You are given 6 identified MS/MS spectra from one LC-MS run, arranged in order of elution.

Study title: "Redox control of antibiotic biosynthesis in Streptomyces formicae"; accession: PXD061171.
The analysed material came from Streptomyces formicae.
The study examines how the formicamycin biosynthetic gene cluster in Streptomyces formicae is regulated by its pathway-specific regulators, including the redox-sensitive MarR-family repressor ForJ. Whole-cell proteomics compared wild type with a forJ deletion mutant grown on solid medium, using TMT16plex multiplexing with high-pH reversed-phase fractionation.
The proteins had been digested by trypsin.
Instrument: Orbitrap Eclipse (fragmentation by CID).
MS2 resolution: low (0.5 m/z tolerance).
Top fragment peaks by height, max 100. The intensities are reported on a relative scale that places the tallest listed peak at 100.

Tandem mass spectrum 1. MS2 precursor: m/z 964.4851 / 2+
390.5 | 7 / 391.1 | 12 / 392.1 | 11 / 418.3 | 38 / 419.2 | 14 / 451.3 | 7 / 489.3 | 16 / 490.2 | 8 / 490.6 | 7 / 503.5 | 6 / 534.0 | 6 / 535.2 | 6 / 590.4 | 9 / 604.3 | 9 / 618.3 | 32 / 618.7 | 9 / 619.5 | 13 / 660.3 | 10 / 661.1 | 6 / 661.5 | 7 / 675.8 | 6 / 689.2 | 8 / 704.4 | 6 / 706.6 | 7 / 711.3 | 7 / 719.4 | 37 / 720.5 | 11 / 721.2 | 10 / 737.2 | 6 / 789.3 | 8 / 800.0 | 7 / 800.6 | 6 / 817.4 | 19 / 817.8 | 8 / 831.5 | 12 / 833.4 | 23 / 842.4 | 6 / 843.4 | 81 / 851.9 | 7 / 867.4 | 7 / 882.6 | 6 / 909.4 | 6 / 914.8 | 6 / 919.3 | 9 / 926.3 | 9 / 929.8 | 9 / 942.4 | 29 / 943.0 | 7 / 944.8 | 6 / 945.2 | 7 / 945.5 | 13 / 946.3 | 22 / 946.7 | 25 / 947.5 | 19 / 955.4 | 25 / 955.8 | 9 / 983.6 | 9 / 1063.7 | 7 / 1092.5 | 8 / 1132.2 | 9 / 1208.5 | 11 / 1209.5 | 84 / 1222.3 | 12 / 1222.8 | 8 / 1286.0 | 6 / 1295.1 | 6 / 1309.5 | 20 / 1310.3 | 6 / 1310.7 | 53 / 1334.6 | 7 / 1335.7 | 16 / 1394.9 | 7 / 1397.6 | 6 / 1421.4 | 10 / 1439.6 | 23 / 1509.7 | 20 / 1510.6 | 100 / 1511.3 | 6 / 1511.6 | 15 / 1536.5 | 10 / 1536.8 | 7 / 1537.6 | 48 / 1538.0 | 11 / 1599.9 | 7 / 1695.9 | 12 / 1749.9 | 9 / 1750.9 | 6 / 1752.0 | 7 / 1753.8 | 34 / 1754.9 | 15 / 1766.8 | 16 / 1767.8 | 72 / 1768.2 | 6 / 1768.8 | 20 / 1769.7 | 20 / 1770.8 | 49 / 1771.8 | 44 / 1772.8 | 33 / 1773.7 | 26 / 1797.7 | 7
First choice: [+304.2071]-LAETPEFELSDTDR with an M+1 precursor, probability 0.90
Calculated mass: 1925.9543 Da
Precursor neutral mass: 1926.956 Da (M+1 peak)
Annotation:
- y3, 391.1
- y10, 1208.5
- y11, 1309.5
- y13, 1509.7
- b1, 418.3
- b2, 489.3
- b3, 618.3
- b4, 719.4
- b6, 945.5
- b7, 1092.5
- b9, 1334.6
- b11, 1536.8
- y7-18, 817.4
- a3, 590.4
- b1+i, 419.2
- b4+i, 720.5
- y11+i, 1310.3

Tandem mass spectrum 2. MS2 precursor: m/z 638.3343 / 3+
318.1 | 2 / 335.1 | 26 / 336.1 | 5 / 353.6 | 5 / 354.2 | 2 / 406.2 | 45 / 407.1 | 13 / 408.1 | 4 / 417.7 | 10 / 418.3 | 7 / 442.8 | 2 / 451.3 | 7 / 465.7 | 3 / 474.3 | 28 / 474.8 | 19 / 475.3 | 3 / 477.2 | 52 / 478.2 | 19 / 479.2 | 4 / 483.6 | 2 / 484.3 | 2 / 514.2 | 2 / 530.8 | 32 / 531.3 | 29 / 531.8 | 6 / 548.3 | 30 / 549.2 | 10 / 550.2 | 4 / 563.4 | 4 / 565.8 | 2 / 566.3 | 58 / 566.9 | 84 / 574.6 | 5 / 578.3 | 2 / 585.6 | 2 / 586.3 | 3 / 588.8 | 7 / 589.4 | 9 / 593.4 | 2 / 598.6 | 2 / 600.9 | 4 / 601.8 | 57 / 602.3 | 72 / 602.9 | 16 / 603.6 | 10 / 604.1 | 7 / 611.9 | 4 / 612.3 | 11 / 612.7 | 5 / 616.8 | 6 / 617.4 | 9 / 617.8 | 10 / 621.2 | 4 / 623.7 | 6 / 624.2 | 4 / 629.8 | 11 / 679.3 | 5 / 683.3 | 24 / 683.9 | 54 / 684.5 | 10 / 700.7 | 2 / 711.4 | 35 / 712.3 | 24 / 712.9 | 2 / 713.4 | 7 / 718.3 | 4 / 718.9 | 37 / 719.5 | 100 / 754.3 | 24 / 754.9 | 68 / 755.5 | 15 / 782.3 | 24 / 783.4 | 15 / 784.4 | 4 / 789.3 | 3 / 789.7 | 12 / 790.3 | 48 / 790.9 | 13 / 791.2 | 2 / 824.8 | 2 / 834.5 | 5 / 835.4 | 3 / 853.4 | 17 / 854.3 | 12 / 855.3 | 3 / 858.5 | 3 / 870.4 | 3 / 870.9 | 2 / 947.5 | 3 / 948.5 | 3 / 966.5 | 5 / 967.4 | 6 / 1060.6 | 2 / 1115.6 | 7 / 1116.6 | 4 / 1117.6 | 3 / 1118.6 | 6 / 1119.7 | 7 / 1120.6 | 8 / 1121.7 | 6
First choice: [+304.2071]-N[+0.9840]SQAQLLAAYAAAC[+57.0215]R, probability 0.85; or [+304.2071]-NSQ[+0.9840]AQLLAAYAAAC[+57.0215]R, probability 0.10
Calculated mass: 1911.9797 Da
Mass error: +0.7 ppm
Precursor neutral mass: 1911.981 Da
Annotation for the leading candidate:
- y2, 335.1
- y3, 406.2
- y4, 477.2
- y5, 548.3
- y6, 711.4
- y7, 782.3
- y8, 853.4
- y9, 966.5
- b5, 834.5
- b5^2, 417.7
- b6, 947.5
- b6^2, 474.3
- b7, 1060.6
- b7^2, 530.8
- b8^2, 566.3
- b9^2, 602.3
- b10^2, 683.3
- b11^2, 718.9
- b12^2, 754.9
- b13^2, 790.3
- b3-18, 617.4
- y3+i, 407.1
- y4+i, 478.2
- y5+i, 549.2
- y7+i, 783.4
- b5+i, 835.4

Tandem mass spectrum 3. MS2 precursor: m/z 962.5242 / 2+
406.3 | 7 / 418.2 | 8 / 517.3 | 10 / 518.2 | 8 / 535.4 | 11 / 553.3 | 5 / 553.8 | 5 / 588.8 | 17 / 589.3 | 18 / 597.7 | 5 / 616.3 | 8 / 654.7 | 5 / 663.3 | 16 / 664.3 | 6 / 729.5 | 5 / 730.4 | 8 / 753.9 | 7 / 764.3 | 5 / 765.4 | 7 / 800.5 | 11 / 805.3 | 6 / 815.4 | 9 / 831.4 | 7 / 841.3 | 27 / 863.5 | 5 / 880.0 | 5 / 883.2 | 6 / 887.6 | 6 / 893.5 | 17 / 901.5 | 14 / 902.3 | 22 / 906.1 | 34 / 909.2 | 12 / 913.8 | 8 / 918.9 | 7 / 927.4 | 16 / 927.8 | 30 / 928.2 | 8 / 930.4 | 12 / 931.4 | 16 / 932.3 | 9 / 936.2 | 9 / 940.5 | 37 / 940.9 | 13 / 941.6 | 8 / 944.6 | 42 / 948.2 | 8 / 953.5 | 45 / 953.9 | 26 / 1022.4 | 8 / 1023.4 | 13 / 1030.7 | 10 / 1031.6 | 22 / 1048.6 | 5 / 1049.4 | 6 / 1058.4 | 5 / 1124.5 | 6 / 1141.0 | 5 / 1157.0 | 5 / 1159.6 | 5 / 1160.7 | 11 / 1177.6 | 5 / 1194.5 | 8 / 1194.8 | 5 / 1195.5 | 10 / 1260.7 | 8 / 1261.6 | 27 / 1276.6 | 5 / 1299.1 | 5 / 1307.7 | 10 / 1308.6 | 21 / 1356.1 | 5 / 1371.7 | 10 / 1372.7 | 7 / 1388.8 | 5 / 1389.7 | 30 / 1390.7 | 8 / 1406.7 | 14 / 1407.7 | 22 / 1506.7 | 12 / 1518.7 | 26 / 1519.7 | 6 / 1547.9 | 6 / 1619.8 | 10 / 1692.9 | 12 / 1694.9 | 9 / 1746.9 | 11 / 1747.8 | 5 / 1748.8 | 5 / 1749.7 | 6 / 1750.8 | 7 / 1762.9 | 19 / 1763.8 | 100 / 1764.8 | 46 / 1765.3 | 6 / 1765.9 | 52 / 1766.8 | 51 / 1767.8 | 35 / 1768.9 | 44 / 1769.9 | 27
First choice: [+304.2071]-TEQTEETALVSALAR with an M+1 precursor, probability 0.90
Calculated mass: 1922.0281 Da
Precursor neutral mass: 1923.034 Da (M+1 peak)
Annotation:
- y6, 616.3
- y7, 729.5
- y8, 800.5
- y9, 901.5
- y10, 1030.7
- y11, 1159.6
- y12, 1260.7
- b1, 406.3
- b2, 535.4
- b3, 663.3
- b4, 764.3
- b5, 893.5
- b6, 1022.4
- b8, 1194.5
- b9, 1307.7
- b10, 1406.7
- y13-17, 1371.7
- b8-17, 1177.6
- b10-17, 1389.7
- b12-17, 1547.9
- y5 or b2-18, 517.3
- precursor-18^2, 953.5
- b3+i, 664.3
- y13-17+i, 1372.7
- b10-17+i, 1390.7

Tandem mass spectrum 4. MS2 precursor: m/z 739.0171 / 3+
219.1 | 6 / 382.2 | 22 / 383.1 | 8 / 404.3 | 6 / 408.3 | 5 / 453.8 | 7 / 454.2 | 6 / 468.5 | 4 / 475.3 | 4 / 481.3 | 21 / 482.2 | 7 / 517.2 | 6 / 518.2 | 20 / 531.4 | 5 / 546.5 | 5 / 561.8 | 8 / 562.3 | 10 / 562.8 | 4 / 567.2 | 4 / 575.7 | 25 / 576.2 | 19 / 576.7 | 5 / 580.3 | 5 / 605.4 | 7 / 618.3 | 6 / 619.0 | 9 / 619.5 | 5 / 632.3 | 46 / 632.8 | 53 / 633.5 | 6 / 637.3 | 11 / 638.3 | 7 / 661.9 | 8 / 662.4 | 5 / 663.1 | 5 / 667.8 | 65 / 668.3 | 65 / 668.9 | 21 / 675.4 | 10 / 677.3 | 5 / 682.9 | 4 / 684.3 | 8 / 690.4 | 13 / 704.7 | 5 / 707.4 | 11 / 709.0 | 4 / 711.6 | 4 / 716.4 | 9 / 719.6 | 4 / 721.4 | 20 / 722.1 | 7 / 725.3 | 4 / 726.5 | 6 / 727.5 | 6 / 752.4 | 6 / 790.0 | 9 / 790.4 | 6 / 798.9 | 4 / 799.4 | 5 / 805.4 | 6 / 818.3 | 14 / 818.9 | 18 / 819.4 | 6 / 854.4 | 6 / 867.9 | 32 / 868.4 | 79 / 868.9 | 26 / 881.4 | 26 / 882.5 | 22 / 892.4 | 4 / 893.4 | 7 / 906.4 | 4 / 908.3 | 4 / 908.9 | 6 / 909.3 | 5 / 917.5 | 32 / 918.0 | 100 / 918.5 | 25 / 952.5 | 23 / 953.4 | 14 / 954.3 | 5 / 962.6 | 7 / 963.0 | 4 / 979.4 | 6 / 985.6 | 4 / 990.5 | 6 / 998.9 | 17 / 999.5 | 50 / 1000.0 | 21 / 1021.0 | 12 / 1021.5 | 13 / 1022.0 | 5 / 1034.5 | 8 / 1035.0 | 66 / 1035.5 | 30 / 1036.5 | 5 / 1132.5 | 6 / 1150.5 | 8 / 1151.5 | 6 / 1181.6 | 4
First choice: [+304.2071]-VAAEC[+57.0215]AEDLAEDGVVYAE, probability 0.90
Calculated mass: 2214.0323 Da
Mass error: -1.3 ppm
Precursor neutral mass: 2214.029 Da
Annotation:
- y2, 219.1
- y3, 382.2
- y4, 481.3
- y5, 580.3
- y6, 637.3
- y7, 752.4
- y8, 881.4
- y9, 952.5
- b1, 404.3
- b3, 546.5
- b4, 675.4
- b6, 906.4
- b7, 1035.5
- b8, 1150.5
- b9^2, 632.3
- b10^2, 667.8
- b12^2, 790.0
- b13^2, 818.9
- b14^2, 868.4
- b15^2, 917.5
- b16^2, 999.5
- b17^2, 1035.0
- y5-18, 562.3
- y3+i, 383.1
- y4+i, 482.2
- y9+i, 953.4
- b7+i, 1036.5
- b8+i, 1151.5

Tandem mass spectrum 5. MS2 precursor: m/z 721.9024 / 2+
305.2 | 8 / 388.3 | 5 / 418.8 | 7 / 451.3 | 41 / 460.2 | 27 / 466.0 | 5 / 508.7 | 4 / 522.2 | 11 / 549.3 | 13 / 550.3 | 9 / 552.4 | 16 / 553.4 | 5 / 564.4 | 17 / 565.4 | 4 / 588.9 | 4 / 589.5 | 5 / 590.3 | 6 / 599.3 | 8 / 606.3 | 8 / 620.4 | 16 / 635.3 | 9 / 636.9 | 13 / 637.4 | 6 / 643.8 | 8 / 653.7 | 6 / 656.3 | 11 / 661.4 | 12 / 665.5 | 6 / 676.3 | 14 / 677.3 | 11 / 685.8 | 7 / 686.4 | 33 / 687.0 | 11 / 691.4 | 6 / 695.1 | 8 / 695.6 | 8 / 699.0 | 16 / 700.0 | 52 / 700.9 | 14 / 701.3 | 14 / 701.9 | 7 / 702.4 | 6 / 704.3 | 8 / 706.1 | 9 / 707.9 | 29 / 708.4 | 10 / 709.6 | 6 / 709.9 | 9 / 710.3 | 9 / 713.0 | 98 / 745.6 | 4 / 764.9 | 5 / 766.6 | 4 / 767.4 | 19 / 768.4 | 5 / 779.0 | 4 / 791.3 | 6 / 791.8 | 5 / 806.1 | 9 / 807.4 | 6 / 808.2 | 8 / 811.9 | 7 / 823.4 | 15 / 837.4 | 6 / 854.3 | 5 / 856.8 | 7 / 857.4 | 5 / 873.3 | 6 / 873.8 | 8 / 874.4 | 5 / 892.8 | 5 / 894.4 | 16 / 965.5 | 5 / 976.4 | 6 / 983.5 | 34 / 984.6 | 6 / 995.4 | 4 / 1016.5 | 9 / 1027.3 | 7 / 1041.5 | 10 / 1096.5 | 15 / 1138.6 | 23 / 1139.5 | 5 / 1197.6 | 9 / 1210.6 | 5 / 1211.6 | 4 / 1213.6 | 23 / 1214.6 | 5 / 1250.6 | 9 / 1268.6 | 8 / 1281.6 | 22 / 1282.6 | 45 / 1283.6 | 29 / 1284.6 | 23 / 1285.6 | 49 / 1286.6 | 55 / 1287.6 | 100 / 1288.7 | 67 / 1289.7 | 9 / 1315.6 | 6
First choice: [+304.2071]-PFAFSELTAR, probability 0.99
Calculated mass: 1441.7890 Da
Mass error: +0.9 ppm
Precursor neutral mass: 1441.790 Da
Annotation:
- y4, 460.2
- y6, 676.3
- y7, 823.4
- y8, 894.4
- y9, 1041.5
- b2, 549.3
- b3, 620.4
- b4, 767.4
- b6, 983.5
- b7, 1096.5
- b8, 1197.6
- b9, 1268.6
- b6-18, 965.5
- b9-18, 1250.6
- precursor-18^2, 713.0
- b4+i, 768.4
- b6+i, 984.6

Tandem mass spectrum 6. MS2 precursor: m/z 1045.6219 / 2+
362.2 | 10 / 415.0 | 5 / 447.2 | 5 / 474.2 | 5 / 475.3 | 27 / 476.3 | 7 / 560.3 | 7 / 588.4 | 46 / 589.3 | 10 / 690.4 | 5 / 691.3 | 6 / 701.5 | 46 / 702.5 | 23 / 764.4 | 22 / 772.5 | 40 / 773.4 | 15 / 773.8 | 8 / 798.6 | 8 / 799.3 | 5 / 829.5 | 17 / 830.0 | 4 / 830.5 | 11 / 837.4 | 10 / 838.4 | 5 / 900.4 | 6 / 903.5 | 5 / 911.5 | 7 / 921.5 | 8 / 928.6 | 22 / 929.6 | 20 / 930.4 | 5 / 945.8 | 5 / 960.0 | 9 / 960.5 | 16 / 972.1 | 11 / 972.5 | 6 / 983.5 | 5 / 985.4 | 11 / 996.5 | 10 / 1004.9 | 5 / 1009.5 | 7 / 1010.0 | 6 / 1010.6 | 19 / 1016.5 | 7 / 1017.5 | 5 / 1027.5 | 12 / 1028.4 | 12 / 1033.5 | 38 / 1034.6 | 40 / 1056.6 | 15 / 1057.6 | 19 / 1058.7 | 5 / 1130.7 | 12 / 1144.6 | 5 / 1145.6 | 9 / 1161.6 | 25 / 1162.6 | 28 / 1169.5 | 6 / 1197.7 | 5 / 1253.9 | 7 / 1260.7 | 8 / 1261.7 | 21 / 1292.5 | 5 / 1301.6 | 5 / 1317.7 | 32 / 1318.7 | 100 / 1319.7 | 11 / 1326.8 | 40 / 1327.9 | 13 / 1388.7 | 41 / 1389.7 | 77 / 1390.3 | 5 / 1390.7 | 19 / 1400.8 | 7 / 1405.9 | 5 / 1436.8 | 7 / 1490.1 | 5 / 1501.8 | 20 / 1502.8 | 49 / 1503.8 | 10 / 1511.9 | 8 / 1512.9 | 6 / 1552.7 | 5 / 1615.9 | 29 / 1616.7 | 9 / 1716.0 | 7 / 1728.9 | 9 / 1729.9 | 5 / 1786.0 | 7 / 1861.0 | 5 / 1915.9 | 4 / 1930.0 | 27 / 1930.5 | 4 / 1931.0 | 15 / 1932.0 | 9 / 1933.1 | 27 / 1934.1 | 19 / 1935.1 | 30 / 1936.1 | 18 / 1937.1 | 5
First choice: [+304.2071]-GLLLAGVQ[+0.9840]PVFSEVSLR, probability 0.90
Calculated mass: 2089.2108 Da
Mass error: +8.8 ppm
Precursor neutral mass: 2089.229 Da
Annotation:
- y4, 474.2
- y6, 690.4
- y7, 837.4
- y9, 1033.5
- y10, 1162.6
- y11, 1261.7
- y12, 1318.7
- y13, 1389.7
- y14, 1502.8
- y15, 1615.9
- y16, 1728.9
- b1, 362.2
- b2, 475.3
- b3, 588.4
- b4, 701.5
- b5, 772.5
- b6, 829.5
- b7, 928.6
- b8, 1057.6
- b10, 1253.9
- b11, 1400.8
- b14, 1716.0
- y9-17, 1016.5
- y10-18, 1144.6
- y10-17, 1145.6
- y12-17, 1301.6
- b7-17, 911.5
- b15-17, 1786.0
- a2, 447.2
- a3, 560.3
- b2+i, 476.3
- b3+i, 589.3
- b4+i, 702.5
- b5+i, 773.4
- y7+i, 838.4
- y9-17+i, 1017.5
- b8+i, 1058.7
- y12+i, 1319.7
- y14+i, 1503.8
- y15+i, 1616.7
- y16+i, 1729.9